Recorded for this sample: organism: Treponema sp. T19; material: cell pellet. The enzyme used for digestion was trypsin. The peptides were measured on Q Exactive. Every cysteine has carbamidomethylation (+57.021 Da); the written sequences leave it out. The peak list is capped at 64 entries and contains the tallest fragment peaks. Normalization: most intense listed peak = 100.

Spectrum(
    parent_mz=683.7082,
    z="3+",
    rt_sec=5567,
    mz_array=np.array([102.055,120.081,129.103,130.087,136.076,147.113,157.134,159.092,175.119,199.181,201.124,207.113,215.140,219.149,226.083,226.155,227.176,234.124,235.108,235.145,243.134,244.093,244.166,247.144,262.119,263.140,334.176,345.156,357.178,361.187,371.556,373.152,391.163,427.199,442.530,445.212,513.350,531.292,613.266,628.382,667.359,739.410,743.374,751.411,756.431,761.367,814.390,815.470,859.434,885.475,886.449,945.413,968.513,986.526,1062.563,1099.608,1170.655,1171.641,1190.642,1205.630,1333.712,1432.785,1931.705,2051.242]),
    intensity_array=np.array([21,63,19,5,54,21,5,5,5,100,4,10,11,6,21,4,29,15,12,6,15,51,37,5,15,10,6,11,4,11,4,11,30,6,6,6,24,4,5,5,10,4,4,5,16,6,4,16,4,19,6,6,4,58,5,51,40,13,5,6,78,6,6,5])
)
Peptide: LLENFVYALTEQDRIPK (almost certain, 99%)
Elemental formula: C94H149N23O28 | Theoretical neutral mass: 2048.0942 Da | Precursor mass error: +4.2 ppm | Bond coverage: 13 of 16 | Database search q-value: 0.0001 | Source protein: Selenium metabolism protein YedF (HMPREF9195_00115, A0AA87TG10)
Peak assignments: 102.06 = imm(E) | 120.08 = imm(F) | 129.10 = y_1-18 | 130.09 = y_1-17 | 136.08 = imm(Y) | 147.11 = y_1 | 199.18 = a_2 | 207.11 = internal YA-28 | 215.14 = internal LT | 219.15 = internal FV-28 | 226.08 = internal EN-18 | 226.16 = y_2-18 | 227.18 = b_2 | 234.12 = internal NF-28 | 235.11 = internal YA | 235.15 = internal VY-28 | 243.13 = internal LE | 244.09 = internal EN | 244.17 = y_2 | 247.14 = internal FV | 262.12 = internal NF | 263.14 = internal VY | 334.18 = internal VYA | 357.18 = internal LEN | 361.19 = internal NFV | 373.15 = internal ENF-18 | 391.16 = internal ENF | 513.35 = y_4 | 628.38 = y_5 | 667.36 = y_11(2+) | 739.41 = y_6-17 | 756.43 = y_6 | 885.48 = y_7 | 968.51 = y_16(2+) | 986.53 = y_8 | 1099.61 = y_9 | 1170.66 = y_10 | 1333.71 = y_11 | 1432.79 = y_12